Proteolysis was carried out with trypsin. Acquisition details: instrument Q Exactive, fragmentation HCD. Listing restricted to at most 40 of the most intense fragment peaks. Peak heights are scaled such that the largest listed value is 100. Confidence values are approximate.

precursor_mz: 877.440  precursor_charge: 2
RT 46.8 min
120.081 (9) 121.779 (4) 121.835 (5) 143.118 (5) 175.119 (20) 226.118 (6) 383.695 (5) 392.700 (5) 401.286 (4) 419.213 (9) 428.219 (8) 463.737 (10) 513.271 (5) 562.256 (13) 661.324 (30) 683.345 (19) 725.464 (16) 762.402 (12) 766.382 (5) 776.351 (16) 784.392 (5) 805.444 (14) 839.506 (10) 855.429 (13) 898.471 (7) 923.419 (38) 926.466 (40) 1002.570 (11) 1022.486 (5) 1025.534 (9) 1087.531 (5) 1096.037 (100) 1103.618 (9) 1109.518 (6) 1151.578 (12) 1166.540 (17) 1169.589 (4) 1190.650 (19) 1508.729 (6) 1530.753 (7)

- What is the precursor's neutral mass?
  Neutral mass = 2 × (m/z − 1.00728) = 1752.865 Da.

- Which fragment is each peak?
  Imm-F at 120.081, y1 at 175.119, y3 at 401.286, y6 at 725.464, y7 at 839.506, y8 at 1002.570, y9 at 1103.618, y10 at 1190.650

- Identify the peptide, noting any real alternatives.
    EETGFSTYNPQVIIR: 0.99

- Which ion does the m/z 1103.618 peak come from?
  Peak at m/z 1103.618, assigned y9: the last 9 residues (TYNPQVIIR), charge 1+.

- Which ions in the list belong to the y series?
  y1, y3, y6, y7, y8, y9 and y10.

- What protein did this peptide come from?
  Laminin subunit alpha-2 (LAMA2, P24043), residues 1263 to 1277.